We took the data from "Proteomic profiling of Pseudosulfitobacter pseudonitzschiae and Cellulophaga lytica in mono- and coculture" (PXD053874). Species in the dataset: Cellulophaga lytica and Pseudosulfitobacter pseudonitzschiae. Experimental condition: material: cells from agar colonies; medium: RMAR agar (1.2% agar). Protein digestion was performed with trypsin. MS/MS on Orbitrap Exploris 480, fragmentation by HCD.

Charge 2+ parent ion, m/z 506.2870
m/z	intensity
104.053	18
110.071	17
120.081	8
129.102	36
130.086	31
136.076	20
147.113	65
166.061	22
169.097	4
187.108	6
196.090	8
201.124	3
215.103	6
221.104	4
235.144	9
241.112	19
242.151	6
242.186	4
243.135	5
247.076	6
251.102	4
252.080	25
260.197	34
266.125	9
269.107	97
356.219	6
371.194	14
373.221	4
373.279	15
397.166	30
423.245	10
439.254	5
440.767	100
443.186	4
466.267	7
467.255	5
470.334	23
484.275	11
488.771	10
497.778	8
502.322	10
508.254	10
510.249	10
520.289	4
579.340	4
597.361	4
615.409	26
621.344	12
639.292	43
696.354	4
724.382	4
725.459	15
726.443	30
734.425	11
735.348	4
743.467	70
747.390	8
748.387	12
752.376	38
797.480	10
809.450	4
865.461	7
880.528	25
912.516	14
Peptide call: MHQLEILK
Confidence: near certain
PTMs: none
Mass error: +1.1 ppm
Bond coverage: 7 of 7
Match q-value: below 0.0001
Source protein: ABC-1 domain-containing protein (Celly_3162, F0RE24)
Protein positions: 332-339
Observed mass: 1010.559 Da
Fragment annotation: 104.053 [imm. M] | 110.071 [imm. H] | 129.102 [y1-H2O] | 130.086 [y1-NH3] | 147.113 [y1] | 241.112 [a2] | 242.151 [internal-QL] | 242.186 [y2-H2O] | 243.135 [internal-LE] | 260.197 [y2] | 266.125 [internal-HQ] | 269.107 [b2] | 356.219 [internal-LEI] | 371.194 [internal-QLE] | 373.279 [y3] | 397.166 [b3] | 440.767 [y7^2] | 484.275 [internal-QLEI] | 497.778 [prec-NH3^2] | 502.322 [y4] | 508.254 [internal-HQLE] | 510.249 [b4] | 615.409 [y5] | 639.292 [b5] | 724.382 [a6] | 725.459 [y6-H2O] | 726.443 [y6-NH3] | 735.348 [b6-NH3] | 743.467 [y6] | 752.376 [b6] | 865.461 [b7] | 880.528 [y7]